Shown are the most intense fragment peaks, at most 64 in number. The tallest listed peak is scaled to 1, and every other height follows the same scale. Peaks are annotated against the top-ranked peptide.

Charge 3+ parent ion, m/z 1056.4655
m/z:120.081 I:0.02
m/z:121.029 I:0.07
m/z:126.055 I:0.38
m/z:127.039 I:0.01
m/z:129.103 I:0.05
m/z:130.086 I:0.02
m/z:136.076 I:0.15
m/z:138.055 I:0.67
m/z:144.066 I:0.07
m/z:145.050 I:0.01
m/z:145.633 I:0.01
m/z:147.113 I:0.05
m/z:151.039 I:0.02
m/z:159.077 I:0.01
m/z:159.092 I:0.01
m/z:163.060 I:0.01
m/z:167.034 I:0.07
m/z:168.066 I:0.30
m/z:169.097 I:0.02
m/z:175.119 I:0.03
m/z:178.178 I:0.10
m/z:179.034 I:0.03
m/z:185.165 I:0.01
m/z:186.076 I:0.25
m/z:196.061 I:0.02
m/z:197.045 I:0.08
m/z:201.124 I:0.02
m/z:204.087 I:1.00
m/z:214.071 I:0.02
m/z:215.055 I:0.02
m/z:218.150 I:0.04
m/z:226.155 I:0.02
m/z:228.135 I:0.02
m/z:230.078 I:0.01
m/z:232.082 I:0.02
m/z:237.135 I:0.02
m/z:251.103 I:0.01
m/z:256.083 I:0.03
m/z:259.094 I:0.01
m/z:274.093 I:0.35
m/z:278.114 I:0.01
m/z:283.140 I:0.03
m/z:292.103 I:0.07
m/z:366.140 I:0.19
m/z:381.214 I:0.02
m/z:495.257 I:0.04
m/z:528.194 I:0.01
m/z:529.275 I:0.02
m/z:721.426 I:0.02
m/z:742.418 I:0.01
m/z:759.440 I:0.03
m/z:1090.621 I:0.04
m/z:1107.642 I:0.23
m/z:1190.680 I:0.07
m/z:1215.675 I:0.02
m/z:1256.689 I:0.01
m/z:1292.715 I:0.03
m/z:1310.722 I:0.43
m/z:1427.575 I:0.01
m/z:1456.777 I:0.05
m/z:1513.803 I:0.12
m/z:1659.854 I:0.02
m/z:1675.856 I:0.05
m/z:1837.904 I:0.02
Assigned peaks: 147.113 = y1, 759.440 = b7, 129.103 = y1-H2O, 130.086 = y1-NH3, 742.418 = b7-NH3, 185.165 = a2, 138.055 = HexNAc fragment oxonium, 144.066 = HexNAc fragment oxonium, 168.066 = HexNAc-2H2O oxonium, 186.076 = HexNAc-H2O oxonium, 204.087 = HexNAc oxonium, 274.093 = NeuAc-H2O oxonium, 292.103 = NeuAc oxonium, 366.140 = HexHexNAc oxonium, 528.194 = Hex2HexNAc oxonium, 1107.642 = Y0, 1310.722 = Y1, 1456.777 = Y1+Fuc, 1513.803 = Y2, 1659.854 = Y2+Fuc, 1675.856 = Y3, 1837.904 = Y4, 120.081 = immonium F
Ranked matches:
1. VLTLAN[Glycan:HexNAc4Hex5Fuc1NeuAc1]FTTK, fairly high, 90%
Error: +1.9 ppm
Share of listed intensity explained: 72%
Cleavages seen: 2 of 9
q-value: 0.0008
Protein: Thy-1 membrane glycoprotein (Thy1, P01831)
Species: Mus musculus
Neutral mass: 3166.375 Da
Order not shown by the fragments: V1-F7

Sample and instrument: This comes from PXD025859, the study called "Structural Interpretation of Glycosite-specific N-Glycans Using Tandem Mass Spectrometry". Recorded for this sample: organism: Mus musculus; material: brain; treatment: hexosaminidase. Digestion of the proteins employed trypsin. Instrument and fragmentation method: Orbitrap Fusion Lumos, HCD.